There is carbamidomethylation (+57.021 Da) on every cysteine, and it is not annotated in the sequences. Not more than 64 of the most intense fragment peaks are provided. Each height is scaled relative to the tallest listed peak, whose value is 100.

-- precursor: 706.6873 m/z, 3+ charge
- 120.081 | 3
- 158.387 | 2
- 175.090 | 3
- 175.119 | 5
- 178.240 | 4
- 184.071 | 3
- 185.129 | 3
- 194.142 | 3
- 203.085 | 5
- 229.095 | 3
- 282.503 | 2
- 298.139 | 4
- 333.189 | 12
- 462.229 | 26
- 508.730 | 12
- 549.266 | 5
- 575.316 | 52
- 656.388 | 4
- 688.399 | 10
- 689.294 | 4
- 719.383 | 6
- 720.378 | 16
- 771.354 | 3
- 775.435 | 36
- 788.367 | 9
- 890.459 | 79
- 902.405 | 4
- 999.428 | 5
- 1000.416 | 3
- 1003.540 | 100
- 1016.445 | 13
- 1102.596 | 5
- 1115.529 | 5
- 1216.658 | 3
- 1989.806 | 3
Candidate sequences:
- MAGSVENVNNVLDSLLESAR - 0.99
Elemental formula: C87H148N26O33S | Backbone bonds with an ion: 13 of 19 | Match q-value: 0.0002 | Measured neutral mass: 2117.040 Da | Order not fixed by the main ion series: M1-A2, G3-N7, S18-A19
Annotation:
- 120.081 | 3 "unknown"
- 158.387 | 2 "unknown"
- 175.090 | 3 "a2+"
- 175.119 | 5 "y1+"
- 178.240 | 4 "unknown"
- 184.071 | 3 "unknown"
- 185.129 | 3 "unknown"
- 194.142 | 3 "unknown"
- 203.085 | 5 "b2+"
- 229.095 | 3 "internal NN"
- 282.503 | 2 "unknown"
- 298.139 | 4 "unknown"
- 333.189 | 12 "y3+"
- 462.229 | 26 "y4+"
- 508.730 | 12 "unknown"
- 549.266 | 5 "unknown"
- 575.316 | 52 "y5+"
- 656.388 | 4 "unknown"
- 688.399 | 10 "y6+"
- 689.294 | 4 "b7+"
- 719.383 | 6 "unknown"
- 720.378 | 16 "unknown"
- 771.354 | 3 "unknown"
- 775.435 | 36 "y7+"
- 788.367 | 9 "b8+"
- 890.459 | 79 "y8+"
- 902.405 | 4 "b9+"
- 999.428 | 5 "b10-NH3+"
- 1000.416 | 3 "unknown"
- 1003.540 | 100 "y9+"
- 1016.445 | 13 "b10+"
- 1102.596 | 5 "unknown"
- 1115.529 | 5 "b11+"
- 1216.658 | 3 "y11+"
- 1989.806 | 3 "unknown"

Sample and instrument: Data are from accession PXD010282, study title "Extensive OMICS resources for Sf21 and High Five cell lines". Species listed for the study: Spodoptera frugiperda and Trichoplusia ni. Experimental condition: strain: High Five; material: cells; extract: tryptic peptides, high pH reversed-phase prefractionated; method: MaxQuant Andromeda peak list, HCD FTMS. Protease: trypsin. Fragment m/z values are singly charged equivalents where a charge could be assigned, and as recorded otherwise.